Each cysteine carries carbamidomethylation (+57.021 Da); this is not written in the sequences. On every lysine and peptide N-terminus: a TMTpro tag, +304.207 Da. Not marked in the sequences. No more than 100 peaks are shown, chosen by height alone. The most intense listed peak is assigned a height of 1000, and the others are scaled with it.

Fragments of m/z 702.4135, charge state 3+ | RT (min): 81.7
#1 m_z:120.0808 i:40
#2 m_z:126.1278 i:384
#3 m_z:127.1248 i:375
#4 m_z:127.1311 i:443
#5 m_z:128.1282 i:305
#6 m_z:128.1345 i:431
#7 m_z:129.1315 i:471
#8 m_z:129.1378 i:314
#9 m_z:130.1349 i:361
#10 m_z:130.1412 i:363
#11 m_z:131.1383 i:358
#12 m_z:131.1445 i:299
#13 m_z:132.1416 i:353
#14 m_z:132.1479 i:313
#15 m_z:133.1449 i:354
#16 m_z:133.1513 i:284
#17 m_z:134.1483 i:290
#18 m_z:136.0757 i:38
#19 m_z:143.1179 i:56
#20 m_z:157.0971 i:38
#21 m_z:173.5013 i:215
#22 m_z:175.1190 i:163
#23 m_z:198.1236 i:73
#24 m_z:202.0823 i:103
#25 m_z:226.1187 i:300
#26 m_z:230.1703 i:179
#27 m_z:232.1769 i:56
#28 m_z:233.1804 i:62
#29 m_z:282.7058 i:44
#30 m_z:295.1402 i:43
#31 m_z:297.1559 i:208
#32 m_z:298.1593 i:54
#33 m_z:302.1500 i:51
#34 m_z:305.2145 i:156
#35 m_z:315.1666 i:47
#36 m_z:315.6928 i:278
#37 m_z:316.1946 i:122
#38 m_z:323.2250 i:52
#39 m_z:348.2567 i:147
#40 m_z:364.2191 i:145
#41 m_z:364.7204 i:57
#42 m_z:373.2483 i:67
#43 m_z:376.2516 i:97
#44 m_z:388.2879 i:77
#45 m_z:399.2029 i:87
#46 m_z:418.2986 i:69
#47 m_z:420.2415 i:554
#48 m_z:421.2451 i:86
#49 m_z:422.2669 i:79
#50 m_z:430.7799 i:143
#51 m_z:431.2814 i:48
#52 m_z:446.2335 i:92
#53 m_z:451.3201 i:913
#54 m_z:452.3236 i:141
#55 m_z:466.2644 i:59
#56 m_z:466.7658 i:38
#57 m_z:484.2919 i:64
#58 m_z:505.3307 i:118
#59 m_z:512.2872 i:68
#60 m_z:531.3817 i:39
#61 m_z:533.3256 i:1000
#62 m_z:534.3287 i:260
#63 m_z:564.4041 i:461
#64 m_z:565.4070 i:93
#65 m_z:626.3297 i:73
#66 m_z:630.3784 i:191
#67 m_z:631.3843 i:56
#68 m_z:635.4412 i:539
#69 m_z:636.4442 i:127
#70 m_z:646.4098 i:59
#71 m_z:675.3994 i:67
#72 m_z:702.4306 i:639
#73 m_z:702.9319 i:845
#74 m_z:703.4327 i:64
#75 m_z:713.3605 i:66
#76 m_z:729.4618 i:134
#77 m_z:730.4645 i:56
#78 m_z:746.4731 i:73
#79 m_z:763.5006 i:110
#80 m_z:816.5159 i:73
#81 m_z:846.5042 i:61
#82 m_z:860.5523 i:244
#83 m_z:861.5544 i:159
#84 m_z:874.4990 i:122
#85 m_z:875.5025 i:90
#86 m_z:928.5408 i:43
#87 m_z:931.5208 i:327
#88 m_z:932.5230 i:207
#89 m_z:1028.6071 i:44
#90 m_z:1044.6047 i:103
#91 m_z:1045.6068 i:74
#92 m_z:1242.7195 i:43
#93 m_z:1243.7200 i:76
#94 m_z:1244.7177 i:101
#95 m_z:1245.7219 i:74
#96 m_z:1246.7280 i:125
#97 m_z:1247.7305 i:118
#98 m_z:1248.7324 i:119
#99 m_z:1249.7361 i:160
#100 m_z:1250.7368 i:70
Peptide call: DLPPFGINSPQALK [0.99]
Mods: only the fixed ones
Molecular formula: C85[13C]14H159N19[15N]4O26
Monoisotopic mass: 2104.2178 Da
Protein: Rap guanine nucleotide exchange factor 2 (Rapgef2, F1M386)
Protein positions: 1071-1084
Protein's organism: Rattus norvegicus
Residues the ladder does not order: P4-F5, N8-S9
Interpreted peaks: 120.0808 (imm. F), 126.1278 (reporter ion), 127.1248 (reporter ion), 127.1311 (reporter ion), 128.1282 (reporter ion), 128.1345 (reporter ion), 129.1315 (reporter ion), 129.1378 (reporter ion), 130.1349 (reporter ion), 130.1412 (reporter ion), 131.1383 (reporter ion), 131.1445 (reporter ion), 132.1416 (reporter ion), 132.1479 (reporter ion), 133.1449 (reporter ion), 133.1513 (reporter ion), 134.1483 (reporter ion), 198.1236 (PQ-CO internal), 202.0823 (NS internal), 226.1187 (PQ internal), 282.7058 (y2++), 297.1559 (PQA internal), 298.1593 (PQA internal isotope), 302.1500 (PFG internal), 305.2145 (cleaved tag), 315.1666 (INS internal), 399.2029 (PPFG internal), 420.2415 (b1), 421.2451 (b1 isotope), 422.2669 (y5-NH3++), 430.7799 (y5++), 431.2814 (y5++ isotope), 451.3201 (y1), 452.3236 (y1 isotope), 505.3307 (a2), 512.2872 (PPFGI internal), 533.3256 (b2), 534.3287 (b2 isotope), 564.4041 (y2), 565.4070 (y2 isotope), 626.3297 (PPFGIN internal), 630.3784 (b3), 631.3843 (b3 isotope), 635.4412 (y3), 636.4442 (y3 isotope), 746.4731 (y4-NH3), 763.5006 (y4), 846.5042 (a5), 860.5523 (y5), 861.5544 (y5 isotope), 874.4990 (b5), 875.5025 (b5 isotope), 931.5208 (b6), 932.5230 (b6 isotope), 1044.6047 (b7), 1045.6068 (b7 isotope)

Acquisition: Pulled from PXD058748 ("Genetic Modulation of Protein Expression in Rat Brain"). The origin of the sample is Rattus norvegicus. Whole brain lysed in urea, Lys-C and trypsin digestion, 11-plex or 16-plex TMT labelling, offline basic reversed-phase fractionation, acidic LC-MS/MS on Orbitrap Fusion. Recorded for this sample: material: whole brain. The protease used was trypsin. Instrument: Orbitrap Fusion; fragmentation: HCD.